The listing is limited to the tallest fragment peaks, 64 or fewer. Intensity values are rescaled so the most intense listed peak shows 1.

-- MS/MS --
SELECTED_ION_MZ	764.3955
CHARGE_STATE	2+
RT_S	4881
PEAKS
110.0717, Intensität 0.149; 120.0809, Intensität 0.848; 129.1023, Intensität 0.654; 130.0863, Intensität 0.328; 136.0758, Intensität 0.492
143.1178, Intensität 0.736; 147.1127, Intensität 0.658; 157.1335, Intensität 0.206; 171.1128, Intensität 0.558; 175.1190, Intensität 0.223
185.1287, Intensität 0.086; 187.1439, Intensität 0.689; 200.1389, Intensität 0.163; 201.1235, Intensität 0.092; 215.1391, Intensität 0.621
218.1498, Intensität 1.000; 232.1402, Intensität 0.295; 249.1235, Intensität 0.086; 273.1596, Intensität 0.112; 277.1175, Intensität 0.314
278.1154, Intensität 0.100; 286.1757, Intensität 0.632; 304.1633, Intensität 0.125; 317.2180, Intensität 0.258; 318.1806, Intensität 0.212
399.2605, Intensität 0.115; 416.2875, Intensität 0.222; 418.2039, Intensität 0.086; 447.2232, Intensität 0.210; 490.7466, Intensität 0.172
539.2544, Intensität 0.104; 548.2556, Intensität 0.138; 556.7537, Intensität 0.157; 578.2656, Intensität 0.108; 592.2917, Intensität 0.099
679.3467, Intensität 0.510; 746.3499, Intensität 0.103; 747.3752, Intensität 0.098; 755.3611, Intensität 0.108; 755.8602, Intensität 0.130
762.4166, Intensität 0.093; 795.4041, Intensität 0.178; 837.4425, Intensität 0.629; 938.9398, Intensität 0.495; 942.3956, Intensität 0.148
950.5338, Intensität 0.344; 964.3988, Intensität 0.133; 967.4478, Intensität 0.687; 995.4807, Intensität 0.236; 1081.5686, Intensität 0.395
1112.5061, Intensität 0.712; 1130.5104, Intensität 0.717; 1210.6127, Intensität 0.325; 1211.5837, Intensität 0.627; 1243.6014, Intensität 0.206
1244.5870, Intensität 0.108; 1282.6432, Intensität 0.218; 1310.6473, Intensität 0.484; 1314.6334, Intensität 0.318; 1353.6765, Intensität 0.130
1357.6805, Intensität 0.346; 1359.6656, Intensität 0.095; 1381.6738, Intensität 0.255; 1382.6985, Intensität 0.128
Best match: AVFEMLGVQDVVAK + a sodium ion in place of a proton (+21.982 Da) (site open)
Reliability: 0.90
Next best: -
Species: Paracoccus denitrificans; Neutral mass: 1526.776 Da
Identified fragments: y1 147.1127, y2 218.1498, y3 317.2180, y4 416.2875, y8 837.4425, y9 950.5338, y10 1081.5686, y11 1210.6127, y12 1357.6805, y12(2+) 679.3467, b2 171.1128, b3 318.1806, b4 447.2232, b5 578.2656, b10 1112.5061, b11 1211.5837, b12 1310.6473, b13 1381.6738, y1-18 129.1023, y1-17 130.0863, y2-18 200.1389, y2-17 201.1235, y4-17 399.2605, y7-18 762.4166, a2 143.1178, a12 1282.6432, a13 1353.6765, FE-28 internal 249.1235, FE internal 277.1175, imm(F) 120.0809

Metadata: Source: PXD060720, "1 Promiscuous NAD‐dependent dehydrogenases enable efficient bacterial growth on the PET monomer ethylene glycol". Source organism: Paracoccus denitrificans SD1. Conditions of this sample: material: cells. Protease: trypsin. Instrument used: Orbitrap Exploris 480. Fragmentation used: HCD.